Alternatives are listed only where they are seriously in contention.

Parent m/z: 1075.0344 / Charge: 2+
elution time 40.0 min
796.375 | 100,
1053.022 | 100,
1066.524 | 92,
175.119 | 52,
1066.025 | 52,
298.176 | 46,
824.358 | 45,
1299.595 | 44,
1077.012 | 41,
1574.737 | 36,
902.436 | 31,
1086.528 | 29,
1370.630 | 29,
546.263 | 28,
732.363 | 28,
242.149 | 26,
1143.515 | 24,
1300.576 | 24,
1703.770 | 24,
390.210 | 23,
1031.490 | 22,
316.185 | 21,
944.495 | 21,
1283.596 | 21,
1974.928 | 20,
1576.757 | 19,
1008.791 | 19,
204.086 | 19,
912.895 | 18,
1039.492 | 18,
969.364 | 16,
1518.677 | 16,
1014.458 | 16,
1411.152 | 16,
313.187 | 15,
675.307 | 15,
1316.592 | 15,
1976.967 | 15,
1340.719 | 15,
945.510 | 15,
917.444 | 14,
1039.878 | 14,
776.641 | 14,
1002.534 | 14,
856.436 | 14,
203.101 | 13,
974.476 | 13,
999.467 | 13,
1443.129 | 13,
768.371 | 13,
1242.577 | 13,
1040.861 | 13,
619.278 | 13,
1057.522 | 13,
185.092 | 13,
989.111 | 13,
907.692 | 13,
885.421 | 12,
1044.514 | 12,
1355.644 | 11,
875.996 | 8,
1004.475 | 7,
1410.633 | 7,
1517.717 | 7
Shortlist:
1. TTLLEGFAGVEEAREQNER (confidence 90%)
PTMs: none | Calculated monoisotopic mass: 2148.0447 Da | Precursor mass error: +4.4 ppm | Matched intensity: 48% | Bond coverage: 8 of 18 | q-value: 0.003 | Protein: Nuclear pore complex protein Nup214 (NUP214, P35658) | Location: 770-788 | Protein's organism: Homo sapiens | Neutral mass: 2148.054 Da
Fragment annotation: y1 at 175.12; b2-H2O at 185.09; b2 at 203.10; b3-H2O at 298.18; b3 at 316.19; y4 at 546.26; y5 at 675.31; y14^2 at 796.38; y7-NH3 at 885.42; y7 at 902.44; y16^2 at 917.44; y8-NH3 at 1014.46; y8 at 1031.49; p-H2O^2 at 1066.03; p-NH3^2 at 1066.52; y9-NH3 at 1143.52; y10-NH3 at 1242.58; y11-NH3 at 1299.60; y12-NH3 at 1370.63; y13-NH3 at 1517.72; y14-NH3 at 1574.74; y15-NH3 at 1703.77; b18 at 1974.93

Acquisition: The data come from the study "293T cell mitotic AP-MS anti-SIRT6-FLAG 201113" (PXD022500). This sample is of Homo sapiens origin. The sample: strain: HEK293T; material: cells; treatment: paclitaxel (mitotic arrest); time: mitosis; medium: DMEM with 10% fetal bovine serum; extract: anti-FLAG immunoprecipitation, in-gel digest. Proteins were subjected to digestion with trypsin. Peptides were fragmented with HCD and the spectra were recorded on Q Exactive HF.